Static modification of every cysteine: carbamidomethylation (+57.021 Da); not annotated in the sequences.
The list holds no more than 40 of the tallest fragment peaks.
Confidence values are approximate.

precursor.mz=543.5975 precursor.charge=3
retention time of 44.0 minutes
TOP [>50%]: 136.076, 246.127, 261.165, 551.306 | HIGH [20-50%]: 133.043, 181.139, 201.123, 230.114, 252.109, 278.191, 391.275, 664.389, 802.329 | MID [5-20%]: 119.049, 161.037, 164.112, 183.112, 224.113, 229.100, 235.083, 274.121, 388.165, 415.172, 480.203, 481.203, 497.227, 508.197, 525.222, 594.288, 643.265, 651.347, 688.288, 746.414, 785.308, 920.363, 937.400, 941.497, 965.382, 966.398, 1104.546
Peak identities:
133.043 → a1
136.076 → imm Y
164.112 → y1-NH3
181.139 → y1
224.113 → int NH-CO
246.127 → a2
252.109 → int NH
261.165 → y2-NH3
274.121 → b2
278.191 → y2
388.165 → b3
391.275 → y3
415.172 → int NHY
497.227 → a4
508.197 → b4-NH3
525.222 → b4
551.306 → y4
664.389 → y5
688.288 → b5
785.308 → b7-NH3
802.329 → b7
941.497 → y8
Peptide: CINHYGGYLCLPR[Label:13C(6)]
Estimated probability: 99%
Other contenders: none in contention
Error: +0.7 ppm
Share of listed intensity explained: 75%
Backbone bonds with an ion: 10 of 12
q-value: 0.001
Protein match: EGF-containing fibulin-like extracellular matrix protein 2 (EFEMP2, O95967)
Position in protein: 71-83
Taxon: Homo sapiens
Measured neutral mass: 1627.771 Da
Order not shown by the fragments: C1-I2

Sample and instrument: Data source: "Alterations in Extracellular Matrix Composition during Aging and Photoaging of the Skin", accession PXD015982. Sample species: Homo sapiens. Experimental condition: material: skin, inner arm (sun-protected); extract: cellular fraction (NaCl/CHAPS). Digestion of the proteins employed trypsin. Instrument used: LTQ Orbitrap Velos.